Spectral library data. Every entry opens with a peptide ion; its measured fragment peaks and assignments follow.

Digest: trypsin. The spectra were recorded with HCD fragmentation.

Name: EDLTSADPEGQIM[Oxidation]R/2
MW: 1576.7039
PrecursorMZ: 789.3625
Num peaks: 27
166.861 9
171.076 10
175.119 10 y1
178.054 26
210.026 80
217.084 11 a2
227.067 13 b2-H2O
245.078 39 b2
312.156 16
340.147 11 b3-H2O
358.160 12 b3
375.149 12 internal-TSAD
423.710 15 y7(2+)
620.315 12 y5
782.417 88 y7-CH4SO
846.418 100 y7
855.480 14
897.444 14 y8-CH4SO
961.441 29 y8
968.472 16
1032.493 16 y9
1055.517 17 y10-CH4SO
1119.509 27 y10
1120.532 13
1148.245 11
1220.594 13
1229.570 15
Confidence: 0.99

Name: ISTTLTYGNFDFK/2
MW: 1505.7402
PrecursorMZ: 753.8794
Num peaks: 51
157.096 7
159.077 8
173.129 29 a2
183.113 8 b2-H2O
183.149 20
184.073 8
185.092 17
187.144 15 internal-TL-CO
200.139 8
201.124 29 b2
215.139 21 internal-TL
234.124 7
240.135 7
254.115 15
254.149 9
266.152 10
272.124 16
279.098 10
284.162 20 b3-H2O
286.140 8
294.182 34 y2
298.178 11 internal-TTL-H2O
304.104 6
316.187 7 internal-TTL
356.149 10
367.197 16
385.209 27 b4-H2O
398.219 26
409.210 12 y3
434.168 7 internal-GNFD
435.164 7
468.248 8
556.281 21 y4
597.233 8
645.265 7
698.276 7
727.342 47 y6
736.371 9
741.615 7
890.401 59 y7
891.418 19
911.526 7
973.440 9 y8-H2O
991.457 100 y8
1104.546 33 y9
1205.583 22 y10
1228.570 7
1297.612 9
1306.657 12 y11
1393.660 16 y12
1548.771 7
Confidence: 0.99

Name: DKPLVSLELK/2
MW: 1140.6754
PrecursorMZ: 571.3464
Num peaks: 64
119.050 3
120.081 55
129.103 100 y1-H2O
130.065 6
130.086 12 y1-NH3
136.076 96
147.113 24 y1
159.092 8
173.129 4
175.120 9
183.150 18
184.107 8
185.165 8
198.124 5
199.181 7
200.140 4
201.124 8
209.092 21
211.144 17
212.120 4
215.140 6
221.129 20
223.156 4
226.119 40 b2-H2O
228.134 5
234.121 4
234.146 6
244.129 10 b2
249.124 3
251.151 3
260.197 13 y2
262.118 4
280.168 3
283.145 32
310.213 8 internal-PLV
311.140 4
330.169 3 internal-SLE
364.152 3
365.188 4
449.785 21 y8(2+)
502.323 4 y4
537.280 10
554.276 5
567.249 3
568.249 6
569.242 7
589.358 15 y5
639.373 13 internal-PLVSLE
650.362 5
688.428 22 y6
715.312 6
716.313 7
752.455 5
779.405 7
801.511 16 y7
812.345 4
813.337 5
828.357 4
829.359 10
830.361 19
891.464 3
894.430 18
898.567 80 y8
977.430 11
Confidence: 0.99